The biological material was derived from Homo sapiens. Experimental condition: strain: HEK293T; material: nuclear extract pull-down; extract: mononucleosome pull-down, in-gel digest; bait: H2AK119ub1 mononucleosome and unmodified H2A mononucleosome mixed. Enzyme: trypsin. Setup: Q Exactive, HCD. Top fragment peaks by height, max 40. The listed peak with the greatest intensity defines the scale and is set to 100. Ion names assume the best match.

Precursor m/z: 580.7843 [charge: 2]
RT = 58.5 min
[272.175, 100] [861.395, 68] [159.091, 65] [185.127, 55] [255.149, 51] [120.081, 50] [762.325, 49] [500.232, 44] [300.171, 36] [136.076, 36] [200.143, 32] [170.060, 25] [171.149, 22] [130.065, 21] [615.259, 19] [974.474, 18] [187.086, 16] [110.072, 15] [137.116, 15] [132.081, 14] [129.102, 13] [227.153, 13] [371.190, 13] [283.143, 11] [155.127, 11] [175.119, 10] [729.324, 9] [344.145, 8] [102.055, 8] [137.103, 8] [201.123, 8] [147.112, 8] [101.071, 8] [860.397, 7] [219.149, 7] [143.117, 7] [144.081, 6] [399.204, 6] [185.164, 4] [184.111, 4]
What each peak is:
ion	m/z
immonium E	102.055
immonium F	120.081
immonium W	159.091
y1	185.127
a2	272.175
b2	300.171
y3	371.190
y4	500.232
y5	615.259
y6	762.325
y7	861.395
y8	974.474
Putative peptide: WLVFDEADR(+10)
Estimated confidence: almost certain
Mods: a heavy SILAC label on R9
Monoisotopic mass: 1159.5537 Da
Precursor error: +0.3 ppm
Share of listed intensity explained: 57%
Species: Homo sapiens
Measured neutral mass: 1159.554 Da
Order not shown by the fragments: A7-D8